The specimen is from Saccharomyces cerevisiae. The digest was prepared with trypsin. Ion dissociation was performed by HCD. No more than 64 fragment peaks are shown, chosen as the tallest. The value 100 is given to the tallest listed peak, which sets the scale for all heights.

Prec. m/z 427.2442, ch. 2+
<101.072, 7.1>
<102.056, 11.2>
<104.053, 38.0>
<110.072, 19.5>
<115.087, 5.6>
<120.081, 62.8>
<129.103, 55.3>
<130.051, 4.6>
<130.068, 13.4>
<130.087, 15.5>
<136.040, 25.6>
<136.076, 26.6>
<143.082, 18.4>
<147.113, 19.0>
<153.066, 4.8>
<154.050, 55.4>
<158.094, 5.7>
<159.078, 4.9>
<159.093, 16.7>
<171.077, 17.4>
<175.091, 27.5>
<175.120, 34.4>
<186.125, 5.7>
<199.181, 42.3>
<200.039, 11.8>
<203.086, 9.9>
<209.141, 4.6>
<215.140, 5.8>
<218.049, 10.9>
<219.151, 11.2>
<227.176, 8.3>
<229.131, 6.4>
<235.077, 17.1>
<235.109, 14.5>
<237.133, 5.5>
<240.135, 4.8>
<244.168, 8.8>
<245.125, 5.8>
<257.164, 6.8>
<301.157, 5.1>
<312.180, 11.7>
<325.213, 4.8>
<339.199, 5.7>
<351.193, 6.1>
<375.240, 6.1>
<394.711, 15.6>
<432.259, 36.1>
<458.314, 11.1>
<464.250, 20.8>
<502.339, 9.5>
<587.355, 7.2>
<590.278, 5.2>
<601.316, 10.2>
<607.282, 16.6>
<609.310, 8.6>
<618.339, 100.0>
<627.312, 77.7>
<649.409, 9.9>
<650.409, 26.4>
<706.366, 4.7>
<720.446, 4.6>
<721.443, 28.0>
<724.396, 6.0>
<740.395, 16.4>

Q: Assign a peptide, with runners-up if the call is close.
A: LLYTTSR
Certainty: 95%

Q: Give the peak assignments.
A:
| m/z | ion |
|---|---|
| 627.312 | y_5 |
| 199.181 | a_2 |
| 175.120 | y_1 |
| 136.076 | imm(Y) |
| 464.250 | y_4 |
| 740.395 | y_6 |
| 227.176 | b_2 |
| 245.125 | y_2-NH3 |
| 158.094 | y_1-NH3 |